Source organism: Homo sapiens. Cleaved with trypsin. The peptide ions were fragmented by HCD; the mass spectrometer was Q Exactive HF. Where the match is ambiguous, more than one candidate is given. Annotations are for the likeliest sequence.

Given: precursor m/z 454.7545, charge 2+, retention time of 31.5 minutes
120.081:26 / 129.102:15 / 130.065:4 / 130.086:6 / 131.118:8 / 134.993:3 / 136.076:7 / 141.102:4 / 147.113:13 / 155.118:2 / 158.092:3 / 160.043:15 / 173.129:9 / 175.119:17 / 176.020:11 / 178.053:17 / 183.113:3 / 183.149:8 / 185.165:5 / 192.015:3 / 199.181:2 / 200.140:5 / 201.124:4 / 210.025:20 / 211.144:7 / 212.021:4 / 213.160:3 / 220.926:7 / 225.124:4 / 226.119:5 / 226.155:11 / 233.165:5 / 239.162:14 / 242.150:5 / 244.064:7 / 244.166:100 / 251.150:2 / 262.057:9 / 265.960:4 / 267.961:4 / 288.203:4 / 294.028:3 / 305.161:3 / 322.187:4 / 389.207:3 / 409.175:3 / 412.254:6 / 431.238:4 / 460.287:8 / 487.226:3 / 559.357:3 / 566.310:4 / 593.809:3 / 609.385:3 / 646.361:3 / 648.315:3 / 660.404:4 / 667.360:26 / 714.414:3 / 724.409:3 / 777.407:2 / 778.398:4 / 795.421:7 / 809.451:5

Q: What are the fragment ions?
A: 175.119 y1 +R, 322.187 y2 +F, 566.310 y4 +LM, 667.360 y5 +T, 795.421 y6 +Q, 242.150 b2 +IQ, 158.092 y1-NH3, 305.161 y2-NH3, 777.407 y6-H2O, 778.398 y6-NH3, 389.207 y6-H2O^2+, 225.124 b2-NH3, 120.081 immonium F

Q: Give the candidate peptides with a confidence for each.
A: {"IQTLMFR": 0.98}

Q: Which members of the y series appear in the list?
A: y1, y2, y4, y5 and y6.

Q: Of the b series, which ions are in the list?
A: b2.

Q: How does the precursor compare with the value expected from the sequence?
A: Theory gives m/z 454.7548; the error is then -0.6 ppm.